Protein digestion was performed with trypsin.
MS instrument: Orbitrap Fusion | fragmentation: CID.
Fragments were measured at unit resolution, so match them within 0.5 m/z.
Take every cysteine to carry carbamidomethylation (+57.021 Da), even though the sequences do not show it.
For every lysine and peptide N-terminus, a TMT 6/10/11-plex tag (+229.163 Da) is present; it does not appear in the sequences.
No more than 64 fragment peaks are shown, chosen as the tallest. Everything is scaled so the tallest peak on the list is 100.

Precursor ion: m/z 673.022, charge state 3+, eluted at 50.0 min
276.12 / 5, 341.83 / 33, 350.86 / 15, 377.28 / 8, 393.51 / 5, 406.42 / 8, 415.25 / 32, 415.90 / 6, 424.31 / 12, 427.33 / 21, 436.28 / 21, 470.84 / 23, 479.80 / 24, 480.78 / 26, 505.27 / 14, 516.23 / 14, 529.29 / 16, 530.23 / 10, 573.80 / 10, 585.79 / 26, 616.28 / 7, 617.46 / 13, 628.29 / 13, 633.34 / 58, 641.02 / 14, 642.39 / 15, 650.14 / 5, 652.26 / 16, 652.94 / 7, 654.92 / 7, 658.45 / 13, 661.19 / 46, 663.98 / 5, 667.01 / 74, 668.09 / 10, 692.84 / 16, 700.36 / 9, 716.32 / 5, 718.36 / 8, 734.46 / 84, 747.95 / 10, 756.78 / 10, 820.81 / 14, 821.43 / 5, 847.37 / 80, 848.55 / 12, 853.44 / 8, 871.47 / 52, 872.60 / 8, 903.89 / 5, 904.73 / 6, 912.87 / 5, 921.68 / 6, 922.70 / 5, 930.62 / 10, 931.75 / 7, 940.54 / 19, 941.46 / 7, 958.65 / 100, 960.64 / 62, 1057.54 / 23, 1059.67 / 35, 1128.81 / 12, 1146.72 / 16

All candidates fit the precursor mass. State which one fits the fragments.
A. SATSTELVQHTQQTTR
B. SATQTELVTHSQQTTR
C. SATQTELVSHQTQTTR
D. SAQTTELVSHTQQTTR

Chosen: D (SAQTTELVSHTQQTTR). How many b and y ions match? 13 for A, 20 for B, 22 for C and 25 for D.

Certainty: 0.99
Ion assignments: y2+ = 276.12 | y3+ = 377.28 | b6++ = 424.31 | y7++ = 436.28 | y8-H2O++ = 470.84 | y8++ = 479.80 | y4+ = 505.27 | b3+ = 516.23 | y9++ = 529.29 | b9++ = 573.80 | y10++ = 585.79 | b4+ = 617.46 | y5+ = 633.34 | b10++ = 642.39 | precursor-H2O+++ = 667.01 | b5+ = 718.36 | y6+ = 734.46 | b12-H2O++ = 747.95 | b6+ = 847.37 | b6+ iso1 = 848.55 | y7-H2O+ = 853.44 | y7+ = 871.47 | y7+ iso1 = 872.60 | y8-H2O+ = 940.54 | y8-H2O+ iso1 = 941.46 | y8+ = 958.65 | b7+ = 960.64 | y9+ = 1057.54 | b8+ = 1059.67 | b9+ = 1146.72